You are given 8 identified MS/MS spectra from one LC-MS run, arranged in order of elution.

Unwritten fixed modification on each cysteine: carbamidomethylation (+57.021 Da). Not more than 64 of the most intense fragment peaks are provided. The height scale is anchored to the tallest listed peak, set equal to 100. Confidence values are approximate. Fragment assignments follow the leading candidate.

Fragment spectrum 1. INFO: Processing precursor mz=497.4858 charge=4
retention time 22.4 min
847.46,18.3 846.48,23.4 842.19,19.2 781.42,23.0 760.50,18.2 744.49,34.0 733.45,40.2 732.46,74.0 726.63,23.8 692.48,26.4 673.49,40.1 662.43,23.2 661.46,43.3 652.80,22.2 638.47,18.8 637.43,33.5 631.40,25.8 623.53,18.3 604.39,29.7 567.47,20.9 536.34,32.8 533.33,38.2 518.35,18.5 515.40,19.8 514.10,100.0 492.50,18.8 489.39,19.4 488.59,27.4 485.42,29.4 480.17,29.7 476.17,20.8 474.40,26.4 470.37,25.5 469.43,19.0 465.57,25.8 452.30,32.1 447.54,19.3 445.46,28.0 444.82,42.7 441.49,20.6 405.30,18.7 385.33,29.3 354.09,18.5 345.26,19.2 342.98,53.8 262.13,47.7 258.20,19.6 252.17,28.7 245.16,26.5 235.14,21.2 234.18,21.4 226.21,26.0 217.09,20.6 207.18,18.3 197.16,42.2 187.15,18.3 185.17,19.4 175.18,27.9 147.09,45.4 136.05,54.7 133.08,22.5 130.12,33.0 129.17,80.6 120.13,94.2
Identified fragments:
* 147.09 = y(1) +K
* 234.18 = y(2) +S
* 673.49 = y(6)
* 514.10 = y(9)++ +PKK
* 726.63 = y(12)++ +FYD
* 842.19 = y(15)++ +GSS
* 536.34 = b(6)
* 846.48 = b(8) +FY
* 129.17 = y(1)-H2O
* 518.35 = b(6)-H2O
* 120.13 = imm. F
* 136.05 = imm. Y
Top candidate: SGCGSSFYDPKKPNDLSK
Probability: 0.99
PTMs: only the fixed ones
Elemental formula: C85H131N23O30S
Backbone bonds with an ion: 7 of 17
Species: Exaiptasia diaphana

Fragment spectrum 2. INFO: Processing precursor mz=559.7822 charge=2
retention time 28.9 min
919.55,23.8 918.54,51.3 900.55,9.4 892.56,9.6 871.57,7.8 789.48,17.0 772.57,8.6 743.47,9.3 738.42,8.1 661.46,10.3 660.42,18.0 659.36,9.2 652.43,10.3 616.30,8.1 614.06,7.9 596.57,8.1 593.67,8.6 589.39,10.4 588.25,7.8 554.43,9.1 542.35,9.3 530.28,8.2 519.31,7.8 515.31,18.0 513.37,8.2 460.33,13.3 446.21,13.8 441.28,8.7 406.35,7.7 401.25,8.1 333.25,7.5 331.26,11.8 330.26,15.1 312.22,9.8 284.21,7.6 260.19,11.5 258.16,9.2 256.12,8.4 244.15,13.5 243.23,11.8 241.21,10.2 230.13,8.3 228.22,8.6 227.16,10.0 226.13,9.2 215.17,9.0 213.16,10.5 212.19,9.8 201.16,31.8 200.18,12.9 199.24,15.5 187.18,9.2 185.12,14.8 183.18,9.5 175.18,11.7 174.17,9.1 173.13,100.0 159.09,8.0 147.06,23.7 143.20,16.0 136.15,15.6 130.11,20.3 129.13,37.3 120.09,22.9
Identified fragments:
* 147.06 = y(1) +K
* 260.19 = y(2) +I
* 331.26 = y(3) +A
* 460.33 = y(4) +E
* 589.39 = y(5) +E
* 660.42 = y(6) +A
* 789.48 = y(7) +E
* 918.54 = y(8) +E
* 201.16 = b(2) +SI
* 330.26 = b(3) +E
* 530.28 = b(5) +EA
* 659.36 = b(6) +E
* 129.13 = y(1)-H2O
* 243.23 = y(2)-NH3
* 183.18 = b(2)-H2O
* 312.22 = b(3)-H2O
* 441.28 = b(4)-H2O
* 173.13 = a(2)
* 661.46 = y(6) isotope
* 919.55 = y(8) isotope
Top candidate: SIEEAEEAIK
Probability: 0.99
PTMs: none
Elemental formula: C47H79N11O20
Backbone bonds with an ion: 8 of 9
Species: Exaiptasia diaphana

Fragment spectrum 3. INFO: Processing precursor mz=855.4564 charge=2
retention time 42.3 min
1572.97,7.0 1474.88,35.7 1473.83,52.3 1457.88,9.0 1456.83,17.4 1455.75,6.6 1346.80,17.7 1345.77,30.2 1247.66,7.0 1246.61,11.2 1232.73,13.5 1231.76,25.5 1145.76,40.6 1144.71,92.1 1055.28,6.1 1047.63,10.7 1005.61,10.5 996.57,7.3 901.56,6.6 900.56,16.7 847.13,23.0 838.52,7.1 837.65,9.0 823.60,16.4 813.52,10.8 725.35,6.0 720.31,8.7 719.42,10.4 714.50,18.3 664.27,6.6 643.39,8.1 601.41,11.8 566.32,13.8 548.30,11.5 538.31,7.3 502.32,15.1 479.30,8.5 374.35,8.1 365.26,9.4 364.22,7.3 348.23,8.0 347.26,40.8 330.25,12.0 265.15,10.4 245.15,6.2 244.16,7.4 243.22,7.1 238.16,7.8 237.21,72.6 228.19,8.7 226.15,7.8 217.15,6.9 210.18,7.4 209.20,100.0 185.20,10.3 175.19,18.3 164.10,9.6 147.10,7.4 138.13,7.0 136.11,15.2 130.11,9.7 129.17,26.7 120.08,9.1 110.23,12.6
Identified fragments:
* 175.19 = y(1) +R
* 374.35 = y(3) +AQ
* 502.32 = y(4) +Q
* 601.41 = y(5) +V
* 714.50 = y(6) +L
* 813.52 = y(7) +V
* 900.56 = y(8) +S
* 1047.63 = y(9) +F
* 1144.71 = y(10) +P
* 1231.76 = y(11) +S
* 1345.77 = y(12) +N
* 1473.83 = y(13) +Q
* 1572.97 = y(14) +V
* 237.21 = b(2) +HV
* 365.26 = b(3) +Q
* 479.30 = b(4) +N
* 566.32 = b(5) +S
* 996.57 = b(9)
* 1455.75 = y(13)-H2O
* 1456.83 = y(13)-NH3
* 347.26 = b(3)-H2O
* 548.30 = b(5)-H2O
* 209.20 = a(2)
* 538.31 = a(5)
* 120.08 = imm. F
* 901.56 = y(8) isotope
* 1145.76 = y(10) isotope
* 1232.73 = y(11) isotope
* 1346.80 = y(12) isotope
* 1457.88 = y(13)-NH3 isotope
* 1474.88 = y(13) isotope
Top candidate: HVQNSPFSVLVQAQR
Probability: 0.99
PTMs: none
Elemental formula: C75H120N24O22
Backbone bonds with an ion: 13 of 14
Species: Exaiptasia diaphana

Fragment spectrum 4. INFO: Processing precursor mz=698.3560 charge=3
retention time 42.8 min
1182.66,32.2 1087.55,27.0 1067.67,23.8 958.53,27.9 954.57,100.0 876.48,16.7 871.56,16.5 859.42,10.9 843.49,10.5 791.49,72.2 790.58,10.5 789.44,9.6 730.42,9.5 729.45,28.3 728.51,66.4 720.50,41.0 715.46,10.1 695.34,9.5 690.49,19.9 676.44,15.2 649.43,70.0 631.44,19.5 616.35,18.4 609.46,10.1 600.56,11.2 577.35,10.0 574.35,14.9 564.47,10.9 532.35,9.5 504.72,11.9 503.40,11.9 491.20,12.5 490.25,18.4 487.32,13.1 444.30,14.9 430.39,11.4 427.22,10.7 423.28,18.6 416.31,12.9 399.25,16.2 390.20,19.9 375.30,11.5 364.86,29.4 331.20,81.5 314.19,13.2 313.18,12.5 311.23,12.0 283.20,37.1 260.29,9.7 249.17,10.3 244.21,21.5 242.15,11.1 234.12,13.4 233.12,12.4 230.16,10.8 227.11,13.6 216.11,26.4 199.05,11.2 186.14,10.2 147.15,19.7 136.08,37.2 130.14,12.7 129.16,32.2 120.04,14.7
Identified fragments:
* 147.15 = y(1) +K
* 234.12 = y(2) +S
* 430.39 = y(4) +PV
* 487.32 = y(5) +G
* 244.21 = y(5)++
* 574.35 = y(6) +S
* 631.44 = y(7) +G
* 728.51 = y(8) +P
* 364.86 = y(8)++
* 843.49 = y(9) +D
* 609.46 = y(12)++ +PYN
* 954.57 = y(18)++
* 186.14 = b(2) +GK
* 676.44 = b(6)
* 789.44 = b(7) +L
* 876.48 = b(8) +S
* 129.16 = y(1)-H2O
* 859.42 = b(8)-NH3
* 216.11 = y(2)-H2O or y(4)++
* 136.08 = imm. Y
* 729.45 = y(8) isotope
Top candidate: GKVDYILSPYNDPGSGPVSK
Probability: 0.95
Other possibilities: GKVDYILSPYNDPGSGVPSK - 0.05
PTMs: none
Elemental formula: C94H145N23O31
Backbone bonds with an ion: 12 of 19

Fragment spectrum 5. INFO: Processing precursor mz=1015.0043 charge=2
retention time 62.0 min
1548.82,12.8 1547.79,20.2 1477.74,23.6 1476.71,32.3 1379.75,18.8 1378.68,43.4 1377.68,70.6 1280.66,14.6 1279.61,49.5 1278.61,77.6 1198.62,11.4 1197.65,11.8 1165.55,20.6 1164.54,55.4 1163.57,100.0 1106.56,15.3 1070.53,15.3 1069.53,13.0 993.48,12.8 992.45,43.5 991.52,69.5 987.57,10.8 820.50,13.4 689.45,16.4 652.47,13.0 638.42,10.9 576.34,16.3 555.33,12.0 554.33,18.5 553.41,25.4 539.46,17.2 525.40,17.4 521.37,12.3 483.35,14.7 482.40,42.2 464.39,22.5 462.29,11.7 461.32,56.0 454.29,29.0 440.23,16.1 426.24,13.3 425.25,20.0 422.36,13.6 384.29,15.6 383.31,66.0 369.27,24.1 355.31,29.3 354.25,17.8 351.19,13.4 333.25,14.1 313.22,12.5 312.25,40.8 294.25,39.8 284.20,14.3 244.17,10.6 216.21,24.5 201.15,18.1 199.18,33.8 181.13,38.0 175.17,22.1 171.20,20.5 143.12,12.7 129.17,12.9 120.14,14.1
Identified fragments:
* 175.17 = y(1) +R
* 333.25 = y(3) +SA
* 461.32 = y(4) +Q
* 576.34 = y(5) +D
* 689.45 = y(6) +L
* 820.50 = y(7) +M
* 991.52 = y(9) +GN
* 1106.56 = y(10) +D
* 1163.57 = y(11) +G
* 1278.61 = y(12) +D
* 1377.68 = y(13) +V
* 1476.71 = y(14) +V
* 1547.79 = y(15) +A
* 171.20 = b(2) +GI
* 369.27 = b(4) +PT
* 482.40 = b(5) +L
* 553.41 = b(6) +A
* 652.47 = b(7) +V
* 351.19 = b(4)-H2O
* 464.39 = b(5)-H2O
* 143.12 = a(2)
* 454.29 = a(5)
* 525.40 = a(6)
* 462.29 = y(4) isotope
* 483.35 = b(5) isotope
* 992.45 = y(9) isotope
* 1164.54 = y(11) isotope
* 1279.61 = y(12) isotope
* 1378.68 = y(13) isotope
* 1477.74 = y(14) isotope
* 1548.82 = y(15) isotope
Top candidate: GIPTLAVVDGDGNMLDQSAR
Probability: 0.99
PTMs: none
Elemental formula: C84H141N25O31S
Backbone bonds with an ion: 15 of 19
Species: Exaiptasia diaphana

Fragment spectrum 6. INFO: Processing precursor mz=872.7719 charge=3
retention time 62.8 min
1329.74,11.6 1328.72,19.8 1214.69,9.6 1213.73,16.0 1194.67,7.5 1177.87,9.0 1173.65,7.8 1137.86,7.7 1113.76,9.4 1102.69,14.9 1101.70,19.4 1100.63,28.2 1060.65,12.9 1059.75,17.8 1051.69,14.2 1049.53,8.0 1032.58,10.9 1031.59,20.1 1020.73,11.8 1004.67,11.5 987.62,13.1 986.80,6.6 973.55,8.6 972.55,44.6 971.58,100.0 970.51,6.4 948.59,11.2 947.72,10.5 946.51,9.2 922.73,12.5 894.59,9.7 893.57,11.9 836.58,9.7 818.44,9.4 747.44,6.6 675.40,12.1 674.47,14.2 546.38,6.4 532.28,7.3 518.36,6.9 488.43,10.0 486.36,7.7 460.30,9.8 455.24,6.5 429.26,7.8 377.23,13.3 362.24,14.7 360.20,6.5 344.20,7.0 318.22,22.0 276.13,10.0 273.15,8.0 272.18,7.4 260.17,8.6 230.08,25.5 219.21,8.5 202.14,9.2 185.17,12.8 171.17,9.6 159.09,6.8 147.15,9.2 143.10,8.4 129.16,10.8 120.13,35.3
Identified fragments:
* 276.13 = y(2) +TR
* 518.36 = y(4) +EL
* 747.44 = y(6) +ND
* 818.44 = y(7) +A
* 946.51 = y(8) +K
* 1059.75 = y(9) +L
* 836.58 = y(15)++
* 922.73 = y(17)++ +GD
* 986.80 = y(18)++ +E
* 1051.69 = y(19)++ +E
* 1137.86 = y(21)++ +AT
* 185.17 = b(2) +LA
* 272.18 = b(3) +S
* 1060.65 = y(9) isotope
Top candidate: LASAATEEGDEGLAEILKANDELTR
Probability: 0.99
PTMs: none
Elemental formula: C109H182N30O44
Backbone bonds with an ion: 13 of 24
Species: Exaiptasia diaphana

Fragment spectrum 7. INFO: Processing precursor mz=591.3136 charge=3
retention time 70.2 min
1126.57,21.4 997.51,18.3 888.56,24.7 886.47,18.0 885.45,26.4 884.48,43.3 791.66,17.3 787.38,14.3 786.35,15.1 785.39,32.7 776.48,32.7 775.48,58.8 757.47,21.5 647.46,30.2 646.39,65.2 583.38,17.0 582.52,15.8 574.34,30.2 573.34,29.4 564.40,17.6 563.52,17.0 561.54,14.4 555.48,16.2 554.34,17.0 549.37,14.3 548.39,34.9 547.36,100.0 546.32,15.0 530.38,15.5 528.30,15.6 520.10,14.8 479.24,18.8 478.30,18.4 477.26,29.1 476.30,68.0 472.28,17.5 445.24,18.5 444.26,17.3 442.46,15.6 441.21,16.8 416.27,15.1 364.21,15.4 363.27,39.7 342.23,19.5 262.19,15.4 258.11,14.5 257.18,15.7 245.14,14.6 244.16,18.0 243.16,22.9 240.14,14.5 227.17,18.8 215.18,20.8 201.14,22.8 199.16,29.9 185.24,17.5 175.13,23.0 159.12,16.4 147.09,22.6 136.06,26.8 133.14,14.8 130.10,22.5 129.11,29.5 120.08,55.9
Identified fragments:
* 175.13 = y(1) +R
* 262.19 = y(2) +S
* 363.27 = y(3) +T
* 476.30 = y(4) +L
* 547.36 = y(5) +A
* 646.39 = y(6) +V
* 775.48 = y(7) +E
* 888.56 = y(8) +L
* 227.17 = b(2) +LL
* 444.26 = b(4) +GC
* 785.39 = b(7) +PED
* 884.48 = b(8) +V
* 997.51 = b(9) +L
* 1126.57 = b(10) +E
* 530.38 = y(5)-NH3
* 199.16 = a(2)
* 416.27 = a(4)
* 477.26 = y(4) isotope
* 548.39 = y(5) isotope
* 647.46 = y(6) isotope
* 776.48 = y(7) isotope
* 786.35 = b(7) isotope
* 885.45 = b(8) isotope
Top candidate: LLGCPEDVLEVALTSR
Probability: 0.99
PTMs: only the fixed ones
Elemental formula: C76H130N20O26S
Backbone bonds with an ion: 11 of 15
Species: Exaiptasia diaphana

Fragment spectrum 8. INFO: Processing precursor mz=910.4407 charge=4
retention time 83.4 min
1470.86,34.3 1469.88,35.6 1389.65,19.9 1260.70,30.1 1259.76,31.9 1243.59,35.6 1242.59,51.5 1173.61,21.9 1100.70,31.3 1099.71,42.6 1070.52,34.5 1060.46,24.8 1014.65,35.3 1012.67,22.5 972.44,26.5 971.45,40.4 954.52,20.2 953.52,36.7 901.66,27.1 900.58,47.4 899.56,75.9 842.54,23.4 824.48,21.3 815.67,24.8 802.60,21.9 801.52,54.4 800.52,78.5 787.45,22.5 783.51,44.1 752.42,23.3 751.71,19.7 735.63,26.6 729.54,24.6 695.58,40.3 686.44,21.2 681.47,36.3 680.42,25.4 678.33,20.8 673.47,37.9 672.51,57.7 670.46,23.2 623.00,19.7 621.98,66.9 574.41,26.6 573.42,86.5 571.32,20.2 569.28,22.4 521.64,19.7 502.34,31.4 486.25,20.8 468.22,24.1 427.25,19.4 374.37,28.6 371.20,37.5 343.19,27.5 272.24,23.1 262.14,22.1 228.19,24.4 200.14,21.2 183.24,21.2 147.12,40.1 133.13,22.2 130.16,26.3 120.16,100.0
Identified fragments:
* 147.12 = y(1) +K
* 374.37 = y(3) +QV
* 502.34 = y(4) +Q
* 573.42 = y(5) +A
* 672.51 = y(6) +V
* 800.52 = y(7) +Q
* 899.56 = y(8) +V
* 1012.67 = y(9) +L
* 1099.71 = y(10) +S
* 1259.76 = y(11) +C
* 1469.88 = y(13) +PL
* 735.63 = y(13)++
* 815.67 = y(14)++ +C
* 680.42 = b(6)
* 824.48 = b(8) +GS
* 971.45 = b(9) +F
* 486.25 = b(9)++
* 1070.52 = b(10) +V
* 1242.59 = b(12) +GD
* 621.98 = b(12)++
* 1389.65 = b(13) +F
* 695.58 = b(13)++
* 130.16 = y(1)-NH3
* 228.19 = y(2)-H2O
* 783.51 = y(7)-NH3
* 120.16 = imm. F
* 574.41 = y(5) isotope
* 900.58 = y(8) isotope
* 972.44 = b(9) isotope
* 1100.70 = y(10) isotope
* 1243.59 = b(12) isotope
* 1260.70 = y(11) isotope
* 1470.86 = y(13) isotope
Top candidate: EQHGIDGSFVGDFLVTCFCPLCSLVQVAQQVK
Probability: 0.99
PTMs: only the fixed ones
Elemental formula: C160H248N42O49S3
Backbone bonds with an ion: 18 of 31
Species: Exaiptasia diaphana

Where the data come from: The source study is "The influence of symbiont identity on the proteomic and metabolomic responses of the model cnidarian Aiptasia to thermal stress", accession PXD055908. Organism of origin: Exaiptasia diaphana. Conditions of this sample: material: host tissue fraction (symbionts removed). Enzyme: trypsin. Fragmentation by HCD; spectra measured on Orbitrap Fusion Lumos. Expect fragment mass errors of up to 0.5 m/z.